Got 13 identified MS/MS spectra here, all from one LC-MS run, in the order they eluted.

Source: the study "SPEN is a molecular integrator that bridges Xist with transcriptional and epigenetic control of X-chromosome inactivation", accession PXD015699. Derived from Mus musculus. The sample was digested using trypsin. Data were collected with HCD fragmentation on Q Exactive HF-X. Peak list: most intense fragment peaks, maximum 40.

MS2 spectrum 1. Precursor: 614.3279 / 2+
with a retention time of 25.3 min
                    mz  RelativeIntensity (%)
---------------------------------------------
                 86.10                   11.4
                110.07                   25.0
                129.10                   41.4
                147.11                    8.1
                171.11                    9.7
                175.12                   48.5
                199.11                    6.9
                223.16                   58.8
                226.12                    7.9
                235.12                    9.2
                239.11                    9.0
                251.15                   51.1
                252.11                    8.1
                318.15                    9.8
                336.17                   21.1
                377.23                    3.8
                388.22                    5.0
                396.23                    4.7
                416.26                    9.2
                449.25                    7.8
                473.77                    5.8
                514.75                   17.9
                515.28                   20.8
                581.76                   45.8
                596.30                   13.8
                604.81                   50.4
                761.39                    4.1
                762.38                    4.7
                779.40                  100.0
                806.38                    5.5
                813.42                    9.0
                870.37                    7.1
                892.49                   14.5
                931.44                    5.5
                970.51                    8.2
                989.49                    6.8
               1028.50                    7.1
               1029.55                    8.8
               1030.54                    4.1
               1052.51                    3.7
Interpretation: TPHIPYRESK, very likely, 90%
Identified fragments:
  86.10 Imm-L/I
  110.07 Imm-H
  129.10 y1-H2O
  147.11 y1
  171.11 a2
  199.11 b2
  318.15 b3-H2O
  336.17 b3
  449.25 b4
  515.28 y8^2
  761.39 y6-H2O
  762.38 y6-NH3
  779.40 y6
  892.49 y7
  1029.55 y8

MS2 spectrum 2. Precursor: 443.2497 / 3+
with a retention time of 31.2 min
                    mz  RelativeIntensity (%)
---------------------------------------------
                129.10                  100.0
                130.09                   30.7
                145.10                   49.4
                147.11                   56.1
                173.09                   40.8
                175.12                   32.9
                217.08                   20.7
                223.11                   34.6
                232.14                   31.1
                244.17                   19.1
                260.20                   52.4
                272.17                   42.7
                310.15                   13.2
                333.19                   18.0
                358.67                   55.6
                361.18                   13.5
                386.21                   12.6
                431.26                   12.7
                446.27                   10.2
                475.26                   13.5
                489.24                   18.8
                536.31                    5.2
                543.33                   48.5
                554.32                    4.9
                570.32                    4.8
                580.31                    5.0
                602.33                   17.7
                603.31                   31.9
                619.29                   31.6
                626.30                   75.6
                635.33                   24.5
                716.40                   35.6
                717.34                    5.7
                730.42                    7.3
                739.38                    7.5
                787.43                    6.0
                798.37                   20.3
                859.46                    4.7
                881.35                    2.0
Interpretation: QQLVEKLQGER, very likely, 90%
Identified fragments:
  175.12 y1
  361.18 y3
  489.24 y4
  536.31 y9^2
  580.31 b5-H2O
  602.33 y5
  730.42 y6
  859.46 y7

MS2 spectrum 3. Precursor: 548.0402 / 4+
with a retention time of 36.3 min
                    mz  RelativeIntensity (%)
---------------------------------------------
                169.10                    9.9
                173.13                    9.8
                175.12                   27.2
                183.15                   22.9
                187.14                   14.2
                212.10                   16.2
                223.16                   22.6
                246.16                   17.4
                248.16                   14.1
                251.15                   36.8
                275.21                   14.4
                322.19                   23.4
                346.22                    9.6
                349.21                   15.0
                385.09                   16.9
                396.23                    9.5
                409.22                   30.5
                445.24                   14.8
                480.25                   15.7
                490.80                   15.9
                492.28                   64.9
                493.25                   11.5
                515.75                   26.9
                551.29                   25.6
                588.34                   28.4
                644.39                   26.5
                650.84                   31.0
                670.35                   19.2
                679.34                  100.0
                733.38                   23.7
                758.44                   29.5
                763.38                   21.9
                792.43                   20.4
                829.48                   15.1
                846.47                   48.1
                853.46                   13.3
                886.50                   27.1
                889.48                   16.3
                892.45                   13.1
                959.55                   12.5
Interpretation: ALHSPGPSKQPAEPLGAAMTTK, very likely, 90%
Identified fragments:
  248.16 y2
  322.19 b3
  349.21 y3
  409.22 b4
  445.24 y9^2
  480.25 y4
  551.29 y5
  650.84 b13^2
  679.34 y7
  792.43 y8
  889.48 y9

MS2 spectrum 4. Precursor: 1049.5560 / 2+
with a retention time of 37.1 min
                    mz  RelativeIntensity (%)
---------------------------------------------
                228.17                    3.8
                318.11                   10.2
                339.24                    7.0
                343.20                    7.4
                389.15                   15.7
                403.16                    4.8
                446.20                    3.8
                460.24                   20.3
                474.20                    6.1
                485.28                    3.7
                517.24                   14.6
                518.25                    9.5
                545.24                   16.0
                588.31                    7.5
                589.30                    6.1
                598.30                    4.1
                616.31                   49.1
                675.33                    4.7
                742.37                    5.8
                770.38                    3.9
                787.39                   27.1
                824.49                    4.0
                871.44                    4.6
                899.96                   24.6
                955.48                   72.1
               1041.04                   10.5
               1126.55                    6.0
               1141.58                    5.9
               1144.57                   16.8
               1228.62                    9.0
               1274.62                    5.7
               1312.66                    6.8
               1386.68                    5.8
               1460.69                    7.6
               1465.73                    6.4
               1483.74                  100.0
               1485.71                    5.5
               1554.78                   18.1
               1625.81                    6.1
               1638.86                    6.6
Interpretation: LSVPLKADGKEEGVSQPESK, very likely, 90%
Identified fragments:
  460.24 y4
  675.33 y6
  824.49 b8
  899.96 y17^2
  1041.04 p-NH3^2
  1274.62 y12
  1460.69 y14
  1638.86 b16
Likely co-fragmented peptide: VKDMAAPGTSSVPAPTAGNAEK, charge 2, m/z 1050.03; its peaks: b2 228.17, b3 343.20, y5 518.25, y6 589.30, b6 616.31, y8 787.39, b9 871.44, y10 955.48, y12 1141.58, b12 1144.57, y13 1228.62, b14 1312.66, y15 1386.68, y16 1483.74, y17 1554.78, y18 1625.81

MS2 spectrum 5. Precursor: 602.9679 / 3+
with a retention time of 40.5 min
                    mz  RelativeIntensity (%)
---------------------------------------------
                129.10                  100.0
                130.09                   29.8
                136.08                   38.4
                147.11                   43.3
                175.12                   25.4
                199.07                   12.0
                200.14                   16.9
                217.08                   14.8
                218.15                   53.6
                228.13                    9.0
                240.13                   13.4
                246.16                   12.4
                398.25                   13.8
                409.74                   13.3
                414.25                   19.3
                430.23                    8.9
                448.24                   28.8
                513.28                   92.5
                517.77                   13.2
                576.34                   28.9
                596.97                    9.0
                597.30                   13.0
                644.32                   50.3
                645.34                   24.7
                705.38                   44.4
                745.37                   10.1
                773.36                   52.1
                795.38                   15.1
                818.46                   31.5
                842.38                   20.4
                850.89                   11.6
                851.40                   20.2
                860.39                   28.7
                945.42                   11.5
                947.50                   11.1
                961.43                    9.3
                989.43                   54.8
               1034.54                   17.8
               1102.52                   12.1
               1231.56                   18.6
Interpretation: RIQDMESELEKTEAK, near certain, 99%
Identified fragments:
  129.10 y1-H2O
  130.09 y1-NH3
  147.11 y1
  199.07 internal-ES-H2O
  200.14 y2-H2O
  217.08 internal-ES
  218.15 y2
  398.25 b3
  409.74 y7^2
  430.23 y4-H2O
  448.24 y4
  513.28 b4
  517.77 y9^2
  576.34 y5
  596.97 p-H2O^3
  597.30 p-NH3^3
  644.32 b5
  705.38 y6
  745.37 a6
  773.36 b6
  795.38 b13^2
  818.46 y7
  842.38 b7-H2O
  860.39 b7
  947.50 y8
  989.43 b8
  1034.54 y9
  1102.52 b9
  1231.56 b10

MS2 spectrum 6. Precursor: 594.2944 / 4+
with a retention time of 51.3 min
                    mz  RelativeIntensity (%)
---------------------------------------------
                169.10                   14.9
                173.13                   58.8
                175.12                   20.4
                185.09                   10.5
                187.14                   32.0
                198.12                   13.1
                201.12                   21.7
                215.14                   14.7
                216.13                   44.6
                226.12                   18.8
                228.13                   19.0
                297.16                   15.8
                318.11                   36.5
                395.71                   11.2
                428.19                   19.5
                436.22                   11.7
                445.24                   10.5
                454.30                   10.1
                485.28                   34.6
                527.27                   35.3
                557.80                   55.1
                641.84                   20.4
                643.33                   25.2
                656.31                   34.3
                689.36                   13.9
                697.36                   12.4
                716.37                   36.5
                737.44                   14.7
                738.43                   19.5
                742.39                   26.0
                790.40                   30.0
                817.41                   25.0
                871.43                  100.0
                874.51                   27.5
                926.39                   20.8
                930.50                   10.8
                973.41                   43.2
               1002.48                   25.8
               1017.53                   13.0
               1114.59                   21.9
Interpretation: SIYGDAEVQEPAPSLTPSRGDGK, very likely, 90%
Identified fragments:
  173.13 a2
  201.12 b2
  557.80 y11^2
  641.84 y13^2
  697.36 y14-H2O^2
  716.37 y7
  817.41 y8
  930.50 y9
  1017.53 y10
  1114.59 y11

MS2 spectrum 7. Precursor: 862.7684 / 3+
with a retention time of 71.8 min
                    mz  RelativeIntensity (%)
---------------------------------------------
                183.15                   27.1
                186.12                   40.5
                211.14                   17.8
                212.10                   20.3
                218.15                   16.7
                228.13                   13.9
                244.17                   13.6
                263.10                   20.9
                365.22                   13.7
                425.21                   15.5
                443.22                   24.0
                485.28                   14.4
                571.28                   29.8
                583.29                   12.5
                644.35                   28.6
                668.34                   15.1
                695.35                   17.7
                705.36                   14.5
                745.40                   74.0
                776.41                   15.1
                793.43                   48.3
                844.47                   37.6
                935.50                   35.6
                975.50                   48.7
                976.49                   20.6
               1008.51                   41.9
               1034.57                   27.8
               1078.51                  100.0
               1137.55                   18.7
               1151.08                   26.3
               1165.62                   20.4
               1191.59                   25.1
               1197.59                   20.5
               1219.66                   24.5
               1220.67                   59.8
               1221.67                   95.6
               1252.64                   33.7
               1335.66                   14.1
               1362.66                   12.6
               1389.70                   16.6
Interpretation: GAGKEQPLEMGVHSMVAAPLSMFAK, near certain, 99%
Identified fragments:
  218.15 y2
  365.22 y3
  425.21 b5-H2O
  443.22 b5
  571.28 b6
  583.29 y5
  668.34 b7
  695.35 y13^2
  776.41 y7-NH3
  793.43 y7
  935.50 y9
  1008.51 y19^2
  1034.57 y10
  1165.62 y11
  1197.59 b12
  1252.64 y12
  1389.70 y13

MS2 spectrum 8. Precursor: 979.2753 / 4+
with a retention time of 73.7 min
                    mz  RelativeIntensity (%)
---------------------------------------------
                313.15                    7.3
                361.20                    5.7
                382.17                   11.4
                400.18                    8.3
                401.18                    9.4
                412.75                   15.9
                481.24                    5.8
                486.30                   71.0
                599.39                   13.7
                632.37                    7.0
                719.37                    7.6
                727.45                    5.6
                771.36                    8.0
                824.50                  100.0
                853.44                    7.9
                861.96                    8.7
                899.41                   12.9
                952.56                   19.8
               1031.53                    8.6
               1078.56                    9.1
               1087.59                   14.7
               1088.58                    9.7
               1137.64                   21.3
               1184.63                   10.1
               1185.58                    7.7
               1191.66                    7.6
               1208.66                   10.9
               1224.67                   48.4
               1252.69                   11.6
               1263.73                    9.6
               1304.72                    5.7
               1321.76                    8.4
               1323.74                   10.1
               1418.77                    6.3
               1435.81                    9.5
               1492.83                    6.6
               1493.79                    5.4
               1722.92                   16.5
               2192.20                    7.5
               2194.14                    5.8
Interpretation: QTGVAQVRPTGILNGPTVDSSLPTNSVSGQQPQLPLTR, very likely, 90%
Identified fragments:
  313.15 internal-PTN
  400.18 internal-PTNS
  401.18 internal-SGQQ
  412.75 y7^2
  486.30 y4
  599.39 y5
  727.45 y6
  824.50 y7
  853.44 y16-NH3^2
  861.96 y16^2
  952.56 y8
  1031.53 b21-NH3^2
  1078.56 b11-NH3
  1087.59 b22-H2O^2
  1137.64 y10
  1191.66 b12-NH3
  1208.66 b12
  1224.67 y11
  1304.72 b13-NH3
  1321.76 b13
  1323.74 y12
  1418.77 b14-NH3
  1435.81 b14
  1492.83 b15
  1722.92 y16

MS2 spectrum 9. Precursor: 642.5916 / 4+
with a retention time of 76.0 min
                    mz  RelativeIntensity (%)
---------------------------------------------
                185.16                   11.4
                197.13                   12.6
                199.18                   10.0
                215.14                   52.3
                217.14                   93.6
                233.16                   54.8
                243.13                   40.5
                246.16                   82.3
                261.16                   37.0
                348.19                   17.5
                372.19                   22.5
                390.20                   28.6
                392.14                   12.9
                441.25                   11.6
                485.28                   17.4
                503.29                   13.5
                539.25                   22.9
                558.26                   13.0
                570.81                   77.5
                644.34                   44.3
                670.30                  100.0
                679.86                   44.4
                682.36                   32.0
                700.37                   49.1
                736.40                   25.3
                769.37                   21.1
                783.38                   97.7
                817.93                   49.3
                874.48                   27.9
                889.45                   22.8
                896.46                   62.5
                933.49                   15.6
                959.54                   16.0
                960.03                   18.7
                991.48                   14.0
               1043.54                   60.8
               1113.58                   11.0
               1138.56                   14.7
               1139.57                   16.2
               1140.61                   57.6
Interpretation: MIGSGGFGLIYLAFPTNKPNKDAR, very likely, 90%
Identified fragments:
  217.14 a2
  246.16 y2
  348.19 internal-YLA
  441.25 internal-PTNK
  570.81 y10^2
  644.34 y11^2
  679.86 y12^2
  682.36 y6-H2O
  700.37 y6
  736.40 y13^2
  817.93 y14^2
  874.48 y15^2
  933.49 b10
  1140.61 y10

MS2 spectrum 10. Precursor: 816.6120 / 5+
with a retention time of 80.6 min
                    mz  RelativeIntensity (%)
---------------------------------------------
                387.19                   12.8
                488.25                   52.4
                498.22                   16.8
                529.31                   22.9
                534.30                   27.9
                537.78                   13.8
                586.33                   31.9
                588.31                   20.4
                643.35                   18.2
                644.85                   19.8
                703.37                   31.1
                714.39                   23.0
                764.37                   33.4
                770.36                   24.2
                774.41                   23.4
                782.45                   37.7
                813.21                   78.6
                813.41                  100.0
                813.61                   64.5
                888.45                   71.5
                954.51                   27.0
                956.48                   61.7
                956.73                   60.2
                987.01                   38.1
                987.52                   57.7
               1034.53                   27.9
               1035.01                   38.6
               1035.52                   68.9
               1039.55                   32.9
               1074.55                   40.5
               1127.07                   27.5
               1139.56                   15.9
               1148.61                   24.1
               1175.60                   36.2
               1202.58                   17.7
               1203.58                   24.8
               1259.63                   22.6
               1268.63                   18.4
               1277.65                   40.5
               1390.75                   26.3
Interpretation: EKEEPVVRETNEAIECHLSDLLQQLTSVNASKPSER, very likely, 90%
Identified fragments:
  387.19 b3
  488.25 y4
  498.22 b4-H2O
  537.78 y10^2
  588.31 y11^2
  644.85 y12^2
  703.37 y6
  770.36 b20^3
  774.41 y7
  813.21 p-NH3^5
  813.41 p-NH3^5 M+1
  813.61 p-NH3^5 M+2
  888.45 y8
  987.01 y18^2
  987.52 y9
  1074.55 y10
  1175.60 y11
  1202.58 b21-H2O^2
  1259.63 b22-NH3^2

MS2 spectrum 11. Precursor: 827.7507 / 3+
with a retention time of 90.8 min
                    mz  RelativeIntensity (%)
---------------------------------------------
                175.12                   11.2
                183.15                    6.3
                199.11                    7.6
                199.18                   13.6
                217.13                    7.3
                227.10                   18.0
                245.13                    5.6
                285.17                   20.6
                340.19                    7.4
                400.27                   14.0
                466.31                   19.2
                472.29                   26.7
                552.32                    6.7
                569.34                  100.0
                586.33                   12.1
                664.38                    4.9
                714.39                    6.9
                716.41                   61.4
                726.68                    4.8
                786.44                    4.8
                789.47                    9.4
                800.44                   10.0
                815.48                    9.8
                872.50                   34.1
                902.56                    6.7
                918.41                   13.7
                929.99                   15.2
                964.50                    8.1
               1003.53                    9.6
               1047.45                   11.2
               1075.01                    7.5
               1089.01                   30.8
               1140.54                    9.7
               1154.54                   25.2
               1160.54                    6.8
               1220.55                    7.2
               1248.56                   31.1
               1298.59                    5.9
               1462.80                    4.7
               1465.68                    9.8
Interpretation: IIPEISTYVGTFLEGCQDDPKR, very likely, 90%
Identified fragments:
  175.12 y1
  199.18 a2
  400.27 y3
  918.41 y8
  1047.45 y9
  1160.54 y10
  1465.68 y13

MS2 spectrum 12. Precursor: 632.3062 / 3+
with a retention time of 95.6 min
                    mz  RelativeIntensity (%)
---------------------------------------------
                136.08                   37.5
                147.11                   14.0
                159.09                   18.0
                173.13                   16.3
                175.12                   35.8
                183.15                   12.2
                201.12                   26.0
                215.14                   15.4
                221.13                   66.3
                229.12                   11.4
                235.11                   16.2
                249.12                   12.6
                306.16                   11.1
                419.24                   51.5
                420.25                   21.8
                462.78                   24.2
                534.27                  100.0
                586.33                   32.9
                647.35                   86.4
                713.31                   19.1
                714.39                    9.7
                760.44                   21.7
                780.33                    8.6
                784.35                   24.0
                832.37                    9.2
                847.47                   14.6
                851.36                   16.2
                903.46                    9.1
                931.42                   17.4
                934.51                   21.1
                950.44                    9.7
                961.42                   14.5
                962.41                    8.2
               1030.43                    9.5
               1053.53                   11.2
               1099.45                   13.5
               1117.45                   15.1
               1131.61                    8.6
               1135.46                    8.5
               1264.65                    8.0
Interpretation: TFDMHSLESSLIDIMR, near certain, 99%
Identified fragments:
  173.13 internal-SL-CO
  175.12 y1
  201.12 internal-SL
  221.13 a2
  229.12 internal-ID
  249.12 b2
  306.16 y2
  419.24 y3
  534.27 y4
  647.35 y5
  760.44 y6
  832.37 b7
  847.47 y7
  934.51 y8
  961.42 b8
  1030.43 b9-H2O
  1117.45 b10-H2O
  1135.46 b10

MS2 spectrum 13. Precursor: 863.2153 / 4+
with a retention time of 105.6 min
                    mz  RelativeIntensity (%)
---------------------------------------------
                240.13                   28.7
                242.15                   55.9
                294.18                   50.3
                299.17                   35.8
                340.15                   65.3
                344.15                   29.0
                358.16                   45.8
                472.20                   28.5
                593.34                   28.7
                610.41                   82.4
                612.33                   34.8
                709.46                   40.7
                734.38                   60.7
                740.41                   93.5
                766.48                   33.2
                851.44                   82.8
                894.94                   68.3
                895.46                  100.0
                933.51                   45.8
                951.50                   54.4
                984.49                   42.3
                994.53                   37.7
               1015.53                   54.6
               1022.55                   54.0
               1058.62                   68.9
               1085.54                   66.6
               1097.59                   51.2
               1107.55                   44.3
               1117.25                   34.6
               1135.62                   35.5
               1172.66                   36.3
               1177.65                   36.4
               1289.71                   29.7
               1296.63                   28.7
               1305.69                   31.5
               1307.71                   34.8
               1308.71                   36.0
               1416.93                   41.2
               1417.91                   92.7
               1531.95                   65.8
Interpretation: AELGQLIDLGSPLIQLSPEADKENVDSPLLKF, very likely, 90%
Identified fragments:
  294.18 y2
  299.17 internal-LGQ
  612.33 b6
  851.44 y15^2
  894.94 y16^2
  951.50 y17^2
  1015.53 y18^2
  1097.59 b11
  1289.71 y11
  1305.69 y24^2
  1307.71 b13
  1308.71 b13 M+1